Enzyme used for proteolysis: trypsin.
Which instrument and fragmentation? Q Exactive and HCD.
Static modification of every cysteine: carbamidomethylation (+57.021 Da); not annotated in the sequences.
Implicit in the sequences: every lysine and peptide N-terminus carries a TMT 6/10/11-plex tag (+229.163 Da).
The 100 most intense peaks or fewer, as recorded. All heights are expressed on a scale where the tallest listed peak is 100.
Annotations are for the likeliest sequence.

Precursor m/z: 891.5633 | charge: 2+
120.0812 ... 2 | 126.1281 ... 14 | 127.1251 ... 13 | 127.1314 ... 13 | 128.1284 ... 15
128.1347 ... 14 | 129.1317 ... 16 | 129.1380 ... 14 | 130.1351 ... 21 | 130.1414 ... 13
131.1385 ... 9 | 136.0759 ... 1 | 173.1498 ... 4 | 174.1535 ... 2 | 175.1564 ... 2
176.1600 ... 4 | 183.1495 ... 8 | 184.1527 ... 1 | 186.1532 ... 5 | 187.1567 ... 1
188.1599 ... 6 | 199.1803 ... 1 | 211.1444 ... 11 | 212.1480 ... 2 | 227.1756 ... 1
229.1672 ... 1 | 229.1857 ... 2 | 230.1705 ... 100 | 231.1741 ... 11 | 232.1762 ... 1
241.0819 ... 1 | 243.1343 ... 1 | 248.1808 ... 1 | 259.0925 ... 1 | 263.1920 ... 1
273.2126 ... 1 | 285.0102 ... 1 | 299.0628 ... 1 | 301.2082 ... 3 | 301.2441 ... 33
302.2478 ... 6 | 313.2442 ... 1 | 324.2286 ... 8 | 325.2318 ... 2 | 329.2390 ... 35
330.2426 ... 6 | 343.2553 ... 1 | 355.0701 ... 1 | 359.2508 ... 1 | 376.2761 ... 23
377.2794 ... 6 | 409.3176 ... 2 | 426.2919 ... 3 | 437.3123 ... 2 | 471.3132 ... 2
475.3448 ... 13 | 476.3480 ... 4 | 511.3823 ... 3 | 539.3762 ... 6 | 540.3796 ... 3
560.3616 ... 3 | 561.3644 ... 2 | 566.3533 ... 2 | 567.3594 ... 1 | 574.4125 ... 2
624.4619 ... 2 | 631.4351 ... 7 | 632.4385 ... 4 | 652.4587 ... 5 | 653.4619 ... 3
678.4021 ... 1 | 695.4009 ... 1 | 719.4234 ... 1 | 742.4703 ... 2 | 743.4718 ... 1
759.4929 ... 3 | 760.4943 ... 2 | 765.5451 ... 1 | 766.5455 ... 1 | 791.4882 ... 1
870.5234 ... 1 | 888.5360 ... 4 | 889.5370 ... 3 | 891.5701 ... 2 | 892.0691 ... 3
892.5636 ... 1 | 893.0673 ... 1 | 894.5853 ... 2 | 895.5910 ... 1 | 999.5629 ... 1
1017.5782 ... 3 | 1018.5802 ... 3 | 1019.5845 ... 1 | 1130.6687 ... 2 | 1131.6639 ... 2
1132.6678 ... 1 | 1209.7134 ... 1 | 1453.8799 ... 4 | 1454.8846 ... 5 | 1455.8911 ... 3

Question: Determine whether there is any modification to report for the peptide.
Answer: No.

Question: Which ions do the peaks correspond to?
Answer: 376.2761 y_1 +K, 475.3448 y_2 +V, 574.4125 y_3 +V, 631.4351 y_4 +G, 759.4929 y_5 +Q, 888.5360 y_6 +E, 1017.5782 y_7 +E, 1130.6687 y_8 +L, 1453.8799 y_11 +PLL, 329.2390 b_1 +V, 426.2919 b_2 +P, 539.3762 b_3 +L, 652.4587 b_4 +L, 765.5451 b_5 +L, 894.5853 b_6 +E, 359.2508 y_1-NH3, 742.4703 y_5-NH3, 870.5234 y_6-H2O, 999.5629 y_7-H2O, 301.2441 a_1, 511.3823 a_3, 624.4619 a_4, 183.1495 int. PL-CO, 199.1803 int. LL-CO, 211.1444 int. PL, 227.1756 int. LL, 241.0819 int. EE-H2O, 243.1343 int. LE, 259.0925 int. EE, 324.2286 int. PLL, 437.3123 int. PLLL, 566.3533 int. PLLLE, 695.4009 int. PLLLEE, 230.1705 cleaved tag, 126.1281 reporter ion, 127.1251 reporter ion, 127.1314 reporter ion, 128.1284 reporter ion, 128.1347 reporter ion, 129.1317 reporter ion, 129.1380 reporter ion, 130.1351 reporter ion, 130.1414 reporter ion, 131.1385 reporter ion, 184.1527 int. PL-CO M+1, 212.1480 int. PL M+1, 231.1741 cleaved tag M+1, 232.1762 cleaved tag M+2, 302.2478 a_1 M+1, 325.2318 int. PLL M+1, 330.2426 b_1 M+1, 377.2794 y_1 M+1, 476.3480 y_2 M+1, 540.3796 b_3 M+1, 567.3594 int. PLLLE M+1, 632.4385 y_4 M+1, 653.4619 b_4 M+1, 743.4718 y_5-NH3 M+1, 760.4943 y_5 M+1, 766.5455 b_5 M+1, 889.5370 y_6 M+1, 895.5910 b_6 M+1, 1018.5802 y_7 M+1, 1019.5845 y_7 M+2, 1131.6639 y_8 M+1, 1132.6678 y_8 M+2, 1454.8846 y_11 M+1, 1455.8911 y_11 M+2

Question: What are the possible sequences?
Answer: VPLLLEEQGVVK (0.99)

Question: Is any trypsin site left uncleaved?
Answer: None were missed.

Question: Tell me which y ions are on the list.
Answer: y1, y2, y3, y4, y5, y6, y7, y8 and y11.